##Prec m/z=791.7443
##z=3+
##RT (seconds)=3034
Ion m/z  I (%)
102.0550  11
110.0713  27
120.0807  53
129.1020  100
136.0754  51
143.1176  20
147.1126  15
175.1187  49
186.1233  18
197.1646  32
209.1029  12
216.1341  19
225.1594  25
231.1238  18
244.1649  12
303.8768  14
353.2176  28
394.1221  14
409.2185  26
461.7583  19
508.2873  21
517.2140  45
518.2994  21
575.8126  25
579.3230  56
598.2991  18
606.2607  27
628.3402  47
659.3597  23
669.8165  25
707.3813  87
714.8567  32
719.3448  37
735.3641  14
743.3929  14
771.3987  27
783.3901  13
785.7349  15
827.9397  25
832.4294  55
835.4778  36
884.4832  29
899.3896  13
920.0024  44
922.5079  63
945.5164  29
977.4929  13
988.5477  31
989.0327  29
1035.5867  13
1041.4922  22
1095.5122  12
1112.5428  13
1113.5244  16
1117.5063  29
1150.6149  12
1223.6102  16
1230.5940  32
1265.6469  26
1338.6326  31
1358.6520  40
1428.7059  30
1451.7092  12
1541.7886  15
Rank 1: DN[-17.0265]GKHALIIYDDLSKQAVAYR [moderate, 70%]
Identified fragments:
- 707.3813: y6
- 922.5079: y8
- 579.3230: y5
- 832.4294: b8
- 136.0754: immonium Y
- 175.1187: y1
- 517.2140: b5-H2O
- 920.0024: y16^2+
- 719.3448: b7
- 835.4778: y7
- 714.8567: y12^2+
- 1338.6326: b12
- 1428.7059: y12
- 884.4832: y15^2+
- 945.5164: b9
- 606.2607: b6
- 771.3987: y13^2+
- 110.0713: immonium H
- 409.2185: y3
- 1265.6469: y11
- 669.8165: b12^2+
- 575.8126: y10^2+
- 827.9397: y14^2+
- 518.2994: y9^2+
- 508.2873: y4
- 216.1341: internal SK
- 461.7583: y8^2+
- 186.1233: internal GK
- 1223.6102: b11
- 785.7349: prec-H2O^3+
- 1541.7886: y13
- 394.1221: internal YDD
- 1035.5867: y9
- 209.1029: internal HA
- 1150.6149: y10
- 1451.7092: b13

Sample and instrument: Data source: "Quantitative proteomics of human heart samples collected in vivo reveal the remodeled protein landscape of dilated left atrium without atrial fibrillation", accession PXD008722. The analysed material came from Homo sapiens. The sample: material: right atrium biopsy; clinical group: mitral valve regurgitation; fraction: 3. Cleavage enzyme: trypsin. Fragmentation was carried out by HCD, with Q Exactive as the instrument.